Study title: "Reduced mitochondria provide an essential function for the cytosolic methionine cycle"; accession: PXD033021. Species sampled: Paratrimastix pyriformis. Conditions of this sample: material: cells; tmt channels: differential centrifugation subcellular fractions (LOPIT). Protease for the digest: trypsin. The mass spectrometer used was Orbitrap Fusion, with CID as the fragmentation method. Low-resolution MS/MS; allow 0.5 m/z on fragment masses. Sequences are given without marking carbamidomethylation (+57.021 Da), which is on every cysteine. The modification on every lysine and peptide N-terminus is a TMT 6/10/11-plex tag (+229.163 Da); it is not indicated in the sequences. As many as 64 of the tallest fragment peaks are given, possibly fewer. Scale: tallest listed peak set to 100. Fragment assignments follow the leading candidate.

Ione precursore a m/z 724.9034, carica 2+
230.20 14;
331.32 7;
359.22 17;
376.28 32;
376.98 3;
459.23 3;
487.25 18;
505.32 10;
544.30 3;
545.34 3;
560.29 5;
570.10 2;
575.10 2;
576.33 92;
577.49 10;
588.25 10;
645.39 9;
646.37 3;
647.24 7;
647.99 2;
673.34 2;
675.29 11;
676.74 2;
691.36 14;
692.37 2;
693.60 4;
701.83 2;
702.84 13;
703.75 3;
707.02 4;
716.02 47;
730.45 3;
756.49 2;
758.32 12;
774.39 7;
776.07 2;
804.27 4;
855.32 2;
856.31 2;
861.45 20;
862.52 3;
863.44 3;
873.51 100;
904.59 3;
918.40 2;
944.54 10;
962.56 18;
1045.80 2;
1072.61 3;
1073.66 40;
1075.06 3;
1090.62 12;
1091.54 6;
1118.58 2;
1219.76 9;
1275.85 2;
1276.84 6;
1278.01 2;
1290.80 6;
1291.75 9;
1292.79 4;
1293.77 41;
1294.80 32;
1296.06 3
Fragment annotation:
873.51 → b6
576.33 → y3
716.02 → prec-H2O++
1073.66 → b8
376.28 → y1
861.45 → y6
962.56 → y7
487.25 → b2
359.22 → b1
691.36 → y4
758.32 → b5
1090.62 → y8
588.25 → b3
944.54 → b7
505.32 → y2
577.49 → y3 iso1
645.39 → b4
331.32 → a1
1091.54 → y8 iso1
560.29 → a3
862.52 → y6 iso1
730.45 → a5
646.37 → b4 iso1
459.23 → a2
1072.61 → y8-H2O
692.37 → y4 iso1
673.34 → y4-H2O
Peptide call: EQTGLDAEK
Match probability: 99%
Modified residues: only the fixed ones
Molecular formula: C56[13C]8H107N13[15N]2O22
Calculated monoisotopic mass: 1447.7924 Da
Error: -0.1 ppm
Matched intensity: 70%
Backbone bonds with an ion: 8 of 8
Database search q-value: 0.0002
From protein: Pre-mRNA-processing factor 17 (PAPYR_11508, A0ABQ8U971)
Location: 106-114
Organism: Paratrimastix pyriformis
Neutral mass: 1447.792 Da
Order not fixed by the main ion series: none